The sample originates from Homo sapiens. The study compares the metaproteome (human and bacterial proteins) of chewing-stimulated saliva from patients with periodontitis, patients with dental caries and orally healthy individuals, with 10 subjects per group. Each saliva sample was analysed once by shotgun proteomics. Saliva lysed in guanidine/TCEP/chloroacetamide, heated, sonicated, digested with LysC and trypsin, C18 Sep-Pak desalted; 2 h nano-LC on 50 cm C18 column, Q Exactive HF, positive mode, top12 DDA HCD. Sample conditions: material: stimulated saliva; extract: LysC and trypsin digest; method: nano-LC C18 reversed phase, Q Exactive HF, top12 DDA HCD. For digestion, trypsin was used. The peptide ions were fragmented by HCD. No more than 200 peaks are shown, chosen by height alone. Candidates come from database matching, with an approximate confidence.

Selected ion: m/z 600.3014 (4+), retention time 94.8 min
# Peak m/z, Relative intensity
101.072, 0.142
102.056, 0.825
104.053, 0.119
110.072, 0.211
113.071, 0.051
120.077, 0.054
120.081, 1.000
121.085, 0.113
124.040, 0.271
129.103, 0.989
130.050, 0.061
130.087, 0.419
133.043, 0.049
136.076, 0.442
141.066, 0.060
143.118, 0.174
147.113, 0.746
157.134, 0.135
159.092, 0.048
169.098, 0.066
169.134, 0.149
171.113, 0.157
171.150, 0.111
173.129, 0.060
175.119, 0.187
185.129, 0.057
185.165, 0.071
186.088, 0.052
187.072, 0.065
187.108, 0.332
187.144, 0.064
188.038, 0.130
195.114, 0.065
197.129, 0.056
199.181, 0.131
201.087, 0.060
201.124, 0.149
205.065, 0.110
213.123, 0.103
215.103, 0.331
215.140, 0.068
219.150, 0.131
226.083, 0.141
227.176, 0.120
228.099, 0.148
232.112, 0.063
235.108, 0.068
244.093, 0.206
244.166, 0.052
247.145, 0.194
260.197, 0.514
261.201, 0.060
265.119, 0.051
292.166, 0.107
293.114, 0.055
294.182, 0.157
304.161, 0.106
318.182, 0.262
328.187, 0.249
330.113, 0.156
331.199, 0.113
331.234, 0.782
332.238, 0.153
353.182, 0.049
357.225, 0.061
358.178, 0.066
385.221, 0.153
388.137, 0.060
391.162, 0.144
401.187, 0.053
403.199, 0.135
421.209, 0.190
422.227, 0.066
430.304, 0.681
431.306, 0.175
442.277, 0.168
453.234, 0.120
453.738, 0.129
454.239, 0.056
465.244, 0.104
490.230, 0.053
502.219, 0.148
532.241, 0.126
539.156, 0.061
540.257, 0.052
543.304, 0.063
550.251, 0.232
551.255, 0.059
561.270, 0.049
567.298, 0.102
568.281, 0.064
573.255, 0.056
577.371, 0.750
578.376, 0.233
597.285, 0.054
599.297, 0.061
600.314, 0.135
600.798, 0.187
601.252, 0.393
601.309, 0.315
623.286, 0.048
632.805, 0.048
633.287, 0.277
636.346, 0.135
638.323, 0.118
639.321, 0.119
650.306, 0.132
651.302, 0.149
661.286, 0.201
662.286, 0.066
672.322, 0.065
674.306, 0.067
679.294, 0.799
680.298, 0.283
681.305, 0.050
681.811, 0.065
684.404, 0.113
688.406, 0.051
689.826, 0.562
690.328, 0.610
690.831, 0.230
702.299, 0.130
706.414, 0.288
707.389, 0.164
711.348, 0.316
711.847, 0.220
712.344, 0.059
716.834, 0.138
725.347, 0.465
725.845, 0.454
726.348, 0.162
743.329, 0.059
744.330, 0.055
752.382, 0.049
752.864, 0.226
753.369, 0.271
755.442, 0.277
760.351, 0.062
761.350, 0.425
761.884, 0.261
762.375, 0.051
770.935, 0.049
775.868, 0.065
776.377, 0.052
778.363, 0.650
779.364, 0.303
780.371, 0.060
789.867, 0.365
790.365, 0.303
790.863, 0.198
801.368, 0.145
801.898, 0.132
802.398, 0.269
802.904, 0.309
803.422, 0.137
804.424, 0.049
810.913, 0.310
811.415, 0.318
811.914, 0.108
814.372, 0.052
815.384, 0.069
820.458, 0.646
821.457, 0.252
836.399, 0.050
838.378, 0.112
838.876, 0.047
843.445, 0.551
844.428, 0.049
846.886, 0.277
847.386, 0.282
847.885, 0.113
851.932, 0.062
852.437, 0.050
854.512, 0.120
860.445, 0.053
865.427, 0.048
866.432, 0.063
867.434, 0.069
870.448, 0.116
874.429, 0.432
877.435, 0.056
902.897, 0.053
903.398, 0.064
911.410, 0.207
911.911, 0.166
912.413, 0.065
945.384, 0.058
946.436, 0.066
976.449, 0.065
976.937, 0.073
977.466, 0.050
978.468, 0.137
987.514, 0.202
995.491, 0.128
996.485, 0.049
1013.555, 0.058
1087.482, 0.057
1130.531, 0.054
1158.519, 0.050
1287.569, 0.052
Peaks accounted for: 147.113 y1 | 260.197 y2 | 331.234 y3 | 430.304 y4 | 577.371 y5 | 706.414 y6 | 820.458 y7 | 810.913 y14^2 | 860.445 y15^2 | 292.166 b2 | 421.209 b3 | 550.251 b4 | 679.294 b5 | 778.363 b6 | 877.435 b7 | 597.285 b9^2 | 632.805 b10^2 | 689.826 b11^2 | 725.347 b12^2 | 789.867 b13^2 | 846.886 b14^2 | 911.410 b15^2 | 129.103 y1-18 | 130.087 y1-17 | 688.406 y6-18 | 752.864 y13-17^2 | 802.398 y14-17^2 | 851.932 y15-17^2 | 403.199 b3-18 | 532.241 b4-18 | 661.286 b5-18 | 760.351 b6-18 | 716.834 b12-17^2 | 838.378 b14-17^2 | 902.897 b15-17^2 | 651.302 a5 | 143.118 internal VA-28 | 157.134 internal AL-28 | 171.113 internal VA | 185.129 internal AL | 186.088 internal AN | 201.087 internal AE | 219.150 internal FV-28 | 226.083 internal EN-18 | 244.093 internal EN | 247.145 internal FV | 265.119 internal YE-28 | 293.114 internal YE | 318.182 internal FVA | 328.187 internal EVV | 388.137 internal EEE | 391.162 internal NEF | 490.230 internal NEFV | 502.219 internal C(cam)RAN | 102.056 immonium E | 120.081 immonium F | 133.043 immonium C(cam) | 136.076 immonium Y | 121.085 immonium F M+1 | 261.201 y2 M+1 | 332.238 y3 M+1 | 431.306 y4 M+1 | 551.255 b4 M+1 | 578.376 y5 M+1 | 662.286 b5-18 M+1 | 680.298 b5 M+1 | 681.305 b5 M+2 | 690.328 b11^2 M+1 | 690.831 b11^2 M+2 | 725.845 b12^2 M+1 | 726.348 b12^2 M+2 | 753.369 y13-17^2 M+1 | 779.364 b6 M+1 | 780.371 b6 M+2 | 790.365 b13^2 M+1 | 790.863 b13^2 M+2 | 802.904 y14-17^2 M+1 | 811.415 y14^2 M+1 | 811.914 y14^2 M+2 | 821.457 y7 M+1 | 838.876 b14-17^2 M+1 | 847.386 b14^2 M+1 | 847.885 b14^2 M+2 | 852.437 y15-17^2 M+1 | 903.398 b15-17^2 M+1 | 911.911 b15^2 M+1 | 912.413 b15^2 M+2
Sequences that fit:
1) KYEEEVVC(cam)RANAENEFVALK (99%)
Modifications: carbamidomethylation on C8; Chemical formula: C104H164N28O35S; Calculated mass: 2397.1635 Da; Cleavages seen: 17 of 19; From protein: Keratin, type II cuticular Hb4 (KRT84, Q9NSB2); Species: Homo sapiens; Neutral mass: 2397.176 Da; Order not fixed by the main ion series: K1-Y2, C8-R9